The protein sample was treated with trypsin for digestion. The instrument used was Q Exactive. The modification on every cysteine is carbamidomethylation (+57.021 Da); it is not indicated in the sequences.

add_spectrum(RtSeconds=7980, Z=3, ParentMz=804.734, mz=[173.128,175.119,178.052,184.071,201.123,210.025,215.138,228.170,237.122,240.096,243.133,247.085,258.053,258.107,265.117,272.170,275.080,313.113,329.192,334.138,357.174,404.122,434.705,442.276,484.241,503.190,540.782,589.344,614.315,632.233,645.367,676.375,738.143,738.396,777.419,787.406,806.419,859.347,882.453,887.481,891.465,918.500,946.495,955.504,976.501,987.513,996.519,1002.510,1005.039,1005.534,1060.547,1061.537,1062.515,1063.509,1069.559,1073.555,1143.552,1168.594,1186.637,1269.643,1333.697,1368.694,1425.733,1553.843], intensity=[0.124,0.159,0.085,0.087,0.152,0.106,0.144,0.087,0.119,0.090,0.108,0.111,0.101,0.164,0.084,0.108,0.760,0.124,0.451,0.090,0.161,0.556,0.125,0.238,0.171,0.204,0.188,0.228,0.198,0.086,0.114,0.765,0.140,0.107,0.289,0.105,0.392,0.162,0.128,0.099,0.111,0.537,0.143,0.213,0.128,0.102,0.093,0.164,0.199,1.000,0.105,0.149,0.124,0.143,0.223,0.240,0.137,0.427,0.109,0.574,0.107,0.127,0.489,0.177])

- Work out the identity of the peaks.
  173.13: int(VT-CO) | 175.12: y1 | 201.12: int(VT) | 215.14: int(LE-CO) | 228.17: int(VK) | 237.12: int(TY-CO) | 240.10: int(EQ-H2O) | 243.13: int(LE) | 247.09: a2 | 258.05: b2-NH3 | 258.11: int(EQ) | 265.12: int(TY) | 272.17: y2 | 275.08: b2 | 329.19: y3 | 357.17: int(VEQ) | 404.12: b3 | 442.28: y4 | 503.19: b4 | 589.34: y5 | 632.23: b5 | 676.38: y6 | 777.42: y14^2 | 787.41: y7-H2O | 918.50: y8 | 946.50: y17-H2O^2 | 955.50: y17^2 | 996.52: y18-NH3^2 | 1005.04: y18^2 | 1005.53: y9 | 1060.55: y19-H2O^2 | 1069.56: y19^2 | 1143.55: b10 | 1168.59: y10 | 1269.64: y11 | 1425.73: y13

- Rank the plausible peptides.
  - NCEVEQVKGVTYSLESFLGPR - 0.99